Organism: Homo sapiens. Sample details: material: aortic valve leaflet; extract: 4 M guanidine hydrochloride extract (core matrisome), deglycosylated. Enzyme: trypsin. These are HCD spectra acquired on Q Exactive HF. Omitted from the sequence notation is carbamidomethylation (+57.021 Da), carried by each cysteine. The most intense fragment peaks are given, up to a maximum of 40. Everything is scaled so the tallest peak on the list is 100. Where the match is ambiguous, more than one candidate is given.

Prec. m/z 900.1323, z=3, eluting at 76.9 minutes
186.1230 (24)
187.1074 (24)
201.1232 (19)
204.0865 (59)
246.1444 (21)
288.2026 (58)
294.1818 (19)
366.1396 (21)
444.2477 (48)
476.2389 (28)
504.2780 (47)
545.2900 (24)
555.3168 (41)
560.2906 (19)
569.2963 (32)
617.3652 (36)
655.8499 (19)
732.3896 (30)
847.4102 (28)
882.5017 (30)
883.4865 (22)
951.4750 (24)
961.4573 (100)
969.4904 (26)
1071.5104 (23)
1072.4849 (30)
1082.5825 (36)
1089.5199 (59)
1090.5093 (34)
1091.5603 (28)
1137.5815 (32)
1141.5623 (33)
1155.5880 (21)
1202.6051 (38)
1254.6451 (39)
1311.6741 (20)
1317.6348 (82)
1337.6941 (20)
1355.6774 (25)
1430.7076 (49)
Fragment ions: 187.1074 b2 | 201.1232 int IS | 288.2026 y2 | 504.2780 y4 | 555.3168 int PKEIS | 569.2963 b11-H2O^2 | 617.3652 y5 | 732.3896 y6 | 847.4102 y7 | 961.4573 y8 | 1071.5104 y9-H2O | 1072.4849 y9-NH3 | 1089.5199 y9 | 1137.5815 b11-H2O | 1141.5623 b21^2 | 1155.5880 b11 | 1202.6051 y10 | 1317.6348 y11 | 1430.7076 y12
Peptide: SVPKEISPDTTLLDLQNN[+0.9840]DISELR
Posterior probability: 0.95
Modifications: deamidation on N18
Formula: C115H192N30O44
Theoretical neutral mass: 2697.3709 Da
Error: +1.6 ppm
Bond coverage: 13 of 23
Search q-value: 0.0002
Protein match: Biglycan (BGN, P21810)
Location: 83-106
Taxon: Homo sapiens
Stretches of unproven order: S1-V2, P3-T11, L23-R24